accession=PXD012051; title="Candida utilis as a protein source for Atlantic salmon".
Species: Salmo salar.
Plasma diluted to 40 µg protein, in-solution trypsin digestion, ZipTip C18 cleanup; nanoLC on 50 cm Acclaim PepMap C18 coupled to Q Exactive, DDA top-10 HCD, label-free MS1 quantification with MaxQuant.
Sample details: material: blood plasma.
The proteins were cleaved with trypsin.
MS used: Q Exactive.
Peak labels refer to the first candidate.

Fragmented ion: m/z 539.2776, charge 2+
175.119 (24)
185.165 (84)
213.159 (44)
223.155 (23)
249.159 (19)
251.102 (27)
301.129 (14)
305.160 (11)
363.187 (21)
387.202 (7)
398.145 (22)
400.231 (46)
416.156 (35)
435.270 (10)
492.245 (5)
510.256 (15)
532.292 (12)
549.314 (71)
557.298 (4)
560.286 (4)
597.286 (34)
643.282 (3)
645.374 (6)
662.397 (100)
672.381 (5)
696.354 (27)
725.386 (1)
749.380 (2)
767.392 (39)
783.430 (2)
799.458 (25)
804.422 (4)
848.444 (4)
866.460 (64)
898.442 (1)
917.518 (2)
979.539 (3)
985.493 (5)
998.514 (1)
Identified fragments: 175.119 (y1 +R) | 435.270 (y3 +LF) | 549.314 (y4 +N) | 662.397 (y5 +I) | 799.458 (y6 +H) | 400.231 (y6^2+) | 416.156 (b3 +DYH) | 643.282 (b5 +IN) | 305.160 (y2-NH3) | 532.292 (y4-NH3) | 645.374 (y5-NH3) | 398.145 (b3-H2O) | 251.102 (a2) | 301.129 (int(YH))
Peptide matches:
  DYHINLFR 0.99
Molecular formula: C50H72N14O13
Precursor error: +0.3 ppm
Matched intensity: 49%
Cleavages seen: 5 of 7
Neutral mass: 1076.541 Da
Further peaks fit a co-eluting peptide: VIVAVSFSEK (2+, m/z 539.81): 213.159 (b2) | 363.187 (y3) | 510.256 (y4) | 597.286 (y5) | 696.354 (y6) | 767.392 (y7) | 866.460 (y8) | 979.539 (y9)